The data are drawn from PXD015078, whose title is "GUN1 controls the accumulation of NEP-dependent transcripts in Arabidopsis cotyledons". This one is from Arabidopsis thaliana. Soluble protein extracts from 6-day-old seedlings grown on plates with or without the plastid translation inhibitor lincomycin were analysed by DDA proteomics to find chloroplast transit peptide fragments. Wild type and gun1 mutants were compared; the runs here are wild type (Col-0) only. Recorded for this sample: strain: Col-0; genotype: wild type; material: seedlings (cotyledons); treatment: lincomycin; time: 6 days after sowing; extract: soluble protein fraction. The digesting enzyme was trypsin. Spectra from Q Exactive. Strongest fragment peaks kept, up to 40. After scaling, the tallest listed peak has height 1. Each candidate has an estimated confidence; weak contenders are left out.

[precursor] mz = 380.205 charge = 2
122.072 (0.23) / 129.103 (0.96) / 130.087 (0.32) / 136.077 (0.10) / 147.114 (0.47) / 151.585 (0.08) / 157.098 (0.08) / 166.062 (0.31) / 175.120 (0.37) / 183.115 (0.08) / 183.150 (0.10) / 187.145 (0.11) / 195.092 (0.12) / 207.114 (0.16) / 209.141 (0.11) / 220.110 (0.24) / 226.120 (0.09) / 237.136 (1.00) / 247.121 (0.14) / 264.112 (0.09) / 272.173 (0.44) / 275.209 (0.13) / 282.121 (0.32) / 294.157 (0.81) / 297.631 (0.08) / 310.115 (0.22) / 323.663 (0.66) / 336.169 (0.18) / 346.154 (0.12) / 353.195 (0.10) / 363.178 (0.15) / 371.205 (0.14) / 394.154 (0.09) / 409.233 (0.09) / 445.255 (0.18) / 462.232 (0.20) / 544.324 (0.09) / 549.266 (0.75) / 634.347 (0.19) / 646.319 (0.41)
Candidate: LPSSNNK [90%]; alternatively LPSGETR [5%]
The evidence is split between these peptides.
Theoretical neutral mass: 758.3923 Da; Bonds covered: 4 of 6; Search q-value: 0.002; Neutral mass: 758.395 Da
Peaks accounted for for the first candidate:
147.11 y1+ +K
462.23 y4+ +SNN
549.27 y5+ +S
646.32 y6+ +P
323.66 y6++
129.10 y1-H2O+
130.09 y1-NH3+
183.15 a2+